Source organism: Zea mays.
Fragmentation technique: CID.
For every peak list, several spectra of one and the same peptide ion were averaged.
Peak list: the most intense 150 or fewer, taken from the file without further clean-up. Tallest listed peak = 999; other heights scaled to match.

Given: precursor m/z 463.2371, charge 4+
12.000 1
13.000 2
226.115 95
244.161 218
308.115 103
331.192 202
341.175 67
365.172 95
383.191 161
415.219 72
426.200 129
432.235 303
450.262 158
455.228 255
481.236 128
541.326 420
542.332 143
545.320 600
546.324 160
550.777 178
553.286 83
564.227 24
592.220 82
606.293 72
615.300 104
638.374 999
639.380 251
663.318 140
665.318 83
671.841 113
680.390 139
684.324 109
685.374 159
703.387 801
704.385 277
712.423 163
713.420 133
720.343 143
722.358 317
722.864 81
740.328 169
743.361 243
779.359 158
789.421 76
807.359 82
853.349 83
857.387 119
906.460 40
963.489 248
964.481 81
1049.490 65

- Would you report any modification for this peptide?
  Modifications to report: none.

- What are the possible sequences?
  YTAATLEHGMHPPISPK 99%

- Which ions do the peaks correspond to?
  244.161 y2, 331.192 y3, 541.326 y5, 638.374 y6, 906.460 y8, 963.489 y9, 550.777 y10++, 615.300 y11++, 671.841 y12++, 722.358 y13++, 606.293 y11-H2O++, 663.318 y12-NH3++, 481.236 internal TLEH, 542.332 y5 13C, 639.380 y6 13C, 722.864 y13++ 13C, 964.481 y9 13C